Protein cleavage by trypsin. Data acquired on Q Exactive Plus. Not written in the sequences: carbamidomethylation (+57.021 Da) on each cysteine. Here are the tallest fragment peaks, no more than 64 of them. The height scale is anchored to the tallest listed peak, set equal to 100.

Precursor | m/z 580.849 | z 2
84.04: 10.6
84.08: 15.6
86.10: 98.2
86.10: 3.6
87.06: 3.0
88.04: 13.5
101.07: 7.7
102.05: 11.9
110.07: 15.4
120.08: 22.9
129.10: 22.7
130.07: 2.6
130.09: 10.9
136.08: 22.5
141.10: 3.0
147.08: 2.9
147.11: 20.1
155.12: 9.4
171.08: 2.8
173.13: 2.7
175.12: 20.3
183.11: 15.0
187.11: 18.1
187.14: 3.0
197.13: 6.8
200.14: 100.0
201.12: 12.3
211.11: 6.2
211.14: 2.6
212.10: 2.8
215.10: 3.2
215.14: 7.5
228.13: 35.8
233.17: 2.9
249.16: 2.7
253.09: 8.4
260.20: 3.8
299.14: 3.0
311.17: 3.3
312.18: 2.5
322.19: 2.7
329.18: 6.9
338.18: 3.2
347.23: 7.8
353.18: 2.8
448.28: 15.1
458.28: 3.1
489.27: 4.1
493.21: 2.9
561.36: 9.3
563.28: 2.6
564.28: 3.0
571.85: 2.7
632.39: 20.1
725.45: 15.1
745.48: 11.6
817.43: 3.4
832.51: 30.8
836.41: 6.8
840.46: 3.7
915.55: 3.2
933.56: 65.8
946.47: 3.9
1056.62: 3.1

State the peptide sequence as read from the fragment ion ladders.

Neutral mass 1159.683 Da (precursor m/z 580.849, 2+).

y series read C-terminus first; origin at water plus a proton (19.018):
y1 147.11: +128.09 = K
y3 347.23: +200.12 = possibly L/I + S, or T + V (order not shown)
y4 448.28: +101.05 = T
y5 561.36: +113.08 = L/I
y6 632.39: +71.03 = A
y7 745.48: +113.09 = L/I
y8 832.51: +87.03 = S
y9 933.56: +101.05 = T
Intact peptide (MH+) less the final y ion: 227.13 = possibly A + R, or L/I + N, or Q + V (order not shown)

b ladder (N-terminus first), start = proton (1.007):
b2 228.13: +227.12 = possibly A + R, or L/I + N, or Q + V (order not shown)
b3 329.18: +101.05 = T

Result: <227.12>TSLALT<200.12>K, incomplete where a mass is shown. Each L may be isoleucine.

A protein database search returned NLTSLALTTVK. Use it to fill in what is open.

NL weighs 227.127, for the gap of 227.12.
TV weighs 200.116, for the gap of 200.12.
Its calculated mass is 1159.681 Da, and the precursor gives 1159.683.

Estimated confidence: secure, 99%
Fragment assignments:
200.14,a2
86.10,imm. L/I
933.56,y9
228.13,b2
832.51,y8
129.10,y1-H2O
147.11,y1
632.39,y6
84.08,imm. K-NH3
448.28,y4
183.11,internal-SL-H2O
201.12,internal-SL
745.48,y7
130.09,y1-NH3
561.36,y5
347.23,y3
215.14,internal-LT
329.18,b3
197.13,internal-LT-H2O
211.11,b2-NH3
311.17,b3-H2O
915.55,y9-H2O
458.28,y9-H2O 2+
187.14,internal-LT-CO
87.06,a1
571.85,parent-H2O 2+
173.13,internal-SL-CO